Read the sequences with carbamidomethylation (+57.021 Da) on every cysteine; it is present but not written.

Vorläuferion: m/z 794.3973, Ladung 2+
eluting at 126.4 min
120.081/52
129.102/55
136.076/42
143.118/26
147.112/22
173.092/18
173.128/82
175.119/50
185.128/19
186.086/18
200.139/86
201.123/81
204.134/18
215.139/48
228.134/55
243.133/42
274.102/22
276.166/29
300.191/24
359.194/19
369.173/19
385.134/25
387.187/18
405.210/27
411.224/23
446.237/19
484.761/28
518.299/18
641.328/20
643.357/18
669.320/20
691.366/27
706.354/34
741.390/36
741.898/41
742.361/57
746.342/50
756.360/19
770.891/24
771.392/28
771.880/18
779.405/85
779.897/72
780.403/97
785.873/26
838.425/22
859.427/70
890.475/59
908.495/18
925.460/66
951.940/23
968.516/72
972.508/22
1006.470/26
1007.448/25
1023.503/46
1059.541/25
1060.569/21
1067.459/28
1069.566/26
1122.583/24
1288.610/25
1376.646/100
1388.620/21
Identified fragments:
173.128,a2
175.119,y1
201.123,b2
300.191,b3
446.237,y4
746.342,y7
859.427,y8
972.508,y9
1059.541,y10
1288.610,y12
Candidate: SIVS[Formyl]NSIINADAEAR, probability 0.85
Mods: formylation on S4
Elemental formula: C65H110N20O26
Share of listed intensity explained: 19%
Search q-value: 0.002
Residues the ladder does not order: S1-I2, S4-N5, N9-D11, A12-A14

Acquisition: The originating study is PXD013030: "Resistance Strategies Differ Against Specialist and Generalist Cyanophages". Sample details: organism: Synechococcus; treatment: cyanophage infection. Peptides were produced with trypsin as the protease. Acquired on Q Exactive with HCD.